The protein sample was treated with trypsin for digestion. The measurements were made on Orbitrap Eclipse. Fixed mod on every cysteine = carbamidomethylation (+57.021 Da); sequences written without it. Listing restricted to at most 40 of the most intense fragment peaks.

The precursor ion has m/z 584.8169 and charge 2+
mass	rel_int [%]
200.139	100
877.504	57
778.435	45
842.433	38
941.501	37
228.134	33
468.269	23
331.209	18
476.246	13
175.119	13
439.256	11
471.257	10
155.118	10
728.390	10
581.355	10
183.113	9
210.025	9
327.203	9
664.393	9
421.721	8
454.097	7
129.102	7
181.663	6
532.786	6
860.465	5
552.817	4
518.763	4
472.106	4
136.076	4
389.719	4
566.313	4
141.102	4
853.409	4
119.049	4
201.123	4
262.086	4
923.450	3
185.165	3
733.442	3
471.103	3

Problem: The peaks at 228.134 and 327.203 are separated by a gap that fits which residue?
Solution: The step is 99.069; valine (V) has residue mass 99.068 and matches it.

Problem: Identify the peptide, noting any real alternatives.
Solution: NIVNM(ox)LHGVR - 99%

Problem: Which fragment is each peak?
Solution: y1 at 175.119, y3 at 331.209, y4 at 468.269, y5 at 581.355, y6 at 728.390, y7 at 842.433, y7++ at 421.721, y8 at 941.501, y8++ at 471.257, b2 at 228.134, b3 at 327.203, y6-CH4SO at 664.393, y7-CH4SO at 778.435, y7-CH4SO++ at 389.719, y8-CH4SO at 877.504, y8-CH4SO++ at 439.256, a2 at 200.139, precursor-CH4SO++ at 552.817, internal NM(ox) at 262.086

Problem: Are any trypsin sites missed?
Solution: Missed sites: 0.

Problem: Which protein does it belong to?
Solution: ESAT-6-like protein EsxJ (esxJ, P9WNJ9), residues 66 to 75 (shared; other genes: 3).

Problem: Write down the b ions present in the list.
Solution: b2 and b3.